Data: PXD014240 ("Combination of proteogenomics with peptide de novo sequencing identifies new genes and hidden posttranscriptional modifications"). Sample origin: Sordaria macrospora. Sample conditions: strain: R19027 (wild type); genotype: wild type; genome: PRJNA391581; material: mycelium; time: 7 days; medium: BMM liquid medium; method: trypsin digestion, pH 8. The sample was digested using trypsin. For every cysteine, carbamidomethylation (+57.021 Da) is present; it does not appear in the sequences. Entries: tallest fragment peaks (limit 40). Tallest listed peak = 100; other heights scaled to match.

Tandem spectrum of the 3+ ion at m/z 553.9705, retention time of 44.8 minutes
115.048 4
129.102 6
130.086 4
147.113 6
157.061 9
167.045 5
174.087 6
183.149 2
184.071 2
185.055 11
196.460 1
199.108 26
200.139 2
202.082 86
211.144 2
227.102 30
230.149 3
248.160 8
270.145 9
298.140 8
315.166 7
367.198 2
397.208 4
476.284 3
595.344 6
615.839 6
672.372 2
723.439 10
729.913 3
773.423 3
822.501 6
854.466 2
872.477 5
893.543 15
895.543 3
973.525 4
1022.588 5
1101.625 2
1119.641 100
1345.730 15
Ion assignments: y1 +K at 147.11; y2 +T at 248.16; y5 +FTV at 595.34; y6 +K at 723.44; y7 +V at 822.50; y8 +A at 893.54; y9 +E at 1022.59; y10 +P at 1119.64; y12 +PE at 1345.73; y13 2+ +L at 729.91; b2 +SN at 202.08; b3 +L at 315.17; y1-H2O at 129.10; y1-NH3 at 130.09; y2-H2O at 230.15; y10-H2O at 1101.63; y11-H2O 2+ at 615.84; b2-H2O at 184.07; b2-NH3 at 185.06; b3-NH3 at 298.14; a2 at 174.09; LP-CO internal at 183.15; PE-CO internal at 199.11; LP internal at 211.14; PE internal at 227.10; PEAV internal at 397.21; VKFT internal at 476.28; PEAVKF internal at 672.37
ID: SNLPEPEAVKFTVTK - 0.99
Mods: none | Matched intensity: 89% | Backbone bonds with an ion: 10 of 14 | Protein match: Carnitine O-acetyltransferase, mitochondrial (SMACR_01845, A0A8S9A5W8) | Position in protein: 393-407 | Stretches of unproven order: S1-N2, P4-E5, F11-V13